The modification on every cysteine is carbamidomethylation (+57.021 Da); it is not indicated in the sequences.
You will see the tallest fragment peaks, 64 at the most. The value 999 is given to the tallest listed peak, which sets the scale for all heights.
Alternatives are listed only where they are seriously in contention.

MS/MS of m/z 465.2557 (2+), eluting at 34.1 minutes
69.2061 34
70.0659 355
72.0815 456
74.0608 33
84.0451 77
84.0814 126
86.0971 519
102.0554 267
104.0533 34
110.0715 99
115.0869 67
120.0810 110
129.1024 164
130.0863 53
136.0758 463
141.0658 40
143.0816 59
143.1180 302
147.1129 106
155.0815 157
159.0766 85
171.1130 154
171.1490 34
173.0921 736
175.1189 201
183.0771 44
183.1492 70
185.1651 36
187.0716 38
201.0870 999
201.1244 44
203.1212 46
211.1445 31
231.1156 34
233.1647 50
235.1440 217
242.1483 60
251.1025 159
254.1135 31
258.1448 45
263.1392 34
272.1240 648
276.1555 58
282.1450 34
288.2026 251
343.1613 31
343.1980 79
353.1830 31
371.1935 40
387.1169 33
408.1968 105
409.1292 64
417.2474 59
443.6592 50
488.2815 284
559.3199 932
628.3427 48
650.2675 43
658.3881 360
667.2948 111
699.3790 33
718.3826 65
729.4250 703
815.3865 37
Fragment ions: -
Candidate: none found

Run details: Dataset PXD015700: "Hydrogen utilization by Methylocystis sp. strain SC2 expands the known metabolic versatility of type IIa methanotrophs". Organism(s): Methylocystis hydrogenophila. Recorded for this sample: strain: SC2; material: cells. The proteins were cleaved with trypsin. Recorded on Q Exactive.